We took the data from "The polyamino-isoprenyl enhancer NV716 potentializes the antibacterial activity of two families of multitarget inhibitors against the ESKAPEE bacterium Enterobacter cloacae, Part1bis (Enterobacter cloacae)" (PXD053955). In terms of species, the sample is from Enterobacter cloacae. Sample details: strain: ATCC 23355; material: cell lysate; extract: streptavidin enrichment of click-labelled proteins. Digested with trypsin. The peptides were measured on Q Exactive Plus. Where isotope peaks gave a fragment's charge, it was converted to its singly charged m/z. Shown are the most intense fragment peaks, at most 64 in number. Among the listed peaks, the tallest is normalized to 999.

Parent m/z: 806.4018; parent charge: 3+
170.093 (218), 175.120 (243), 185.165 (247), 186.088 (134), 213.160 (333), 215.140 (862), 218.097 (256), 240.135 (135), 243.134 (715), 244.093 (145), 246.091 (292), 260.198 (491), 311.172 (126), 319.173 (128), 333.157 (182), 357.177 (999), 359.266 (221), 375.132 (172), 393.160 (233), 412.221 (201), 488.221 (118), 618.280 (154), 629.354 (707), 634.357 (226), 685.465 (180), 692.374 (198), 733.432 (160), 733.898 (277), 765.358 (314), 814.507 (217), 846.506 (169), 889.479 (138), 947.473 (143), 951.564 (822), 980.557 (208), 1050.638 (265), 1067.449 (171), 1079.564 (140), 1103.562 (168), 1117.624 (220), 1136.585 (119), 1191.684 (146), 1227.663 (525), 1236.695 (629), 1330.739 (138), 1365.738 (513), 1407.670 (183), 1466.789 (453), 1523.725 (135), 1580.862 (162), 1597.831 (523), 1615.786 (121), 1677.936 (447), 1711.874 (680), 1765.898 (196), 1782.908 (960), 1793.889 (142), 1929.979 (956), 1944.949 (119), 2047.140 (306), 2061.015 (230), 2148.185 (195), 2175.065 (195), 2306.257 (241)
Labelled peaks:
260.198 → y2
359.266 → y3
685.465 → y6
814.507 → y7
951.564 → y8
1050.638 → y9
1236.695 → y11
1365.738 → y12
1466.789 → y13
733.898 → y13++
1597.831 → y14
1711.874 → y15
1782.908 → y16
1929.979 → y17
2061.015 → y18
2175.065 → y19
243.134 → b2
357.177 → b3
488.221 → b4
1765.898 → y16-NH3
215.140 → a2
185.165 → int IV-CO
186.088 → int AN
213.160 → int IV
218.097 → int NM-CO
244.093 → int EN
246.091 → int NM
333.157 → int FAN
375.132 → int ENM
393.160 → int NMF
Candidates:
- LENMFANMTEGEVHEVNIVLK: almost certain
Formula: C105H169N27O34S2
Monoisotopic mass: 2416.1767 Da
Error: +2.9 ppm
Matched intensity: 64%
Cleavages seen: 15 of 20
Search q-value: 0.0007
Organism: Enterobacter cloacae
Precursor neutral mass: 2416.184 Da
Order not fixed by the main ion series: L1-E2, G11-E12, V16-I18, L20-K21